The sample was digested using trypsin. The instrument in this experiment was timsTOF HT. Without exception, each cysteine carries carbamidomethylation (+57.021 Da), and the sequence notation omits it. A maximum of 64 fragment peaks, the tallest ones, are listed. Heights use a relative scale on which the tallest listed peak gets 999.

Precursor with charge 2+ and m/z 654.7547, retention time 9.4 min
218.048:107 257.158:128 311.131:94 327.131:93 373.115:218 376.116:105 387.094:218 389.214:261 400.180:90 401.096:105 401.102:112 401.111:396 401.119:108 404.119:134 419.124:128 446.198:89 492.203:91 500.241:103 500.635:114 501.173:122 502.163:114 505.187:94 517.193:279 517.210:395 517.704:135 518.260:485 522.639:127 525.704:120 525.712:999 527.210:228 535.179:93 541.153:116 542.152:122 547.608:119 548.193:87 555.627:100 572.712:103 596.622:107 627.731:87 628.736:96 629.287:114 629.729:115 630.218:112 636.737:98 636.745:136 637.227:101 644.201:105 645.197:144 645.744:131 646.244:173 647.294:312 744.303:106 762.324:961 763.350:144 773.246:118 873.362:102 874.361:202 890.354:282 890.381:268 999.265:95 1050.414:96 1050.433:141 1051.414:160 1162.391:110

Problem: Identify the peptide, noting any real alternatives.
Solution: EECQDEENQK 0.99

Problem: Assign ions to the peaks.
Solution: {"y3": 389.214, "y4": 518.260, "y5": 647.294, "y6": 762.324, "y7": 890.381, "y8": 1050.414, "y8^2+": 525.712, "b3": 419.124, "b9": 1162.391, "y4-H2O": 500.241, "y5-H2O": 629.287, "y6-H2O": 744.303, "y7-NH3": 873.362, "y8-NH3^2+": 517.193, "b3-H2O": 401.111, "b5-H2O": 644.201, "b6-H2O": 773.246, "precursor-H2O^2+": 645.744, "precursor-NH3^2+": 646.244}

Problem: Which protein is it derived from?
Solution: Complement C3 (C3, Q2UVX4, Bos taurus), residues 1633 to 1642.

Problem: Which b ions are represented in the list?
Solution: b3 and b9.